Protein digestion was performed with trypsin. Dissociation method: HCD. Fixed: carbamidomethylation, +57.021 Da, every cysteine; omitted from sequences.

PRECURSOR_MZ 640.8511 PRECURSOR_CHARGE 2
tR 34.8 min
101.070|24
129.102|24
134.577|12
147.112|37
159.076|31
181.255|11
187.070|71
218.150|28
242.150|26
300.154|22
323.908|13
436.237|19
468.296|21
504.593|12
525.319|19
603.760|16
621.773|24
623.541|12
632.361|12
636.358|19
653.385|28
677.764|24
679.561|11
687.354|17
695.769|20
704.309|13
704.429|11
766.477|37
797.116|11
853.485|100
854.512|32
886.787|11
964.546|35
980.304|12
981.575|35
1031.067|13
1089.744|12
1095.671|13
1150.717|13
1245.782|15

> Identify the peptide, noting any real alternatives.
GELQSLQGHLAK
Confidence: 0.99

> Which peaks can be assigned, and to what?
101.070: Q immonium | 129.102: y1-H2O | 147.112: y1 | 159.076: a2 | 187.070: b2 | 218.150: y2 | 242.150: int. LQ | 300.154: b3 | 468.296: y4 | 525.319: y5 | 853.485: y8

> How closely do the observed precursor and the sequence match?
Theoretical m/z = 640.8515, thus error = -0.6 ppm.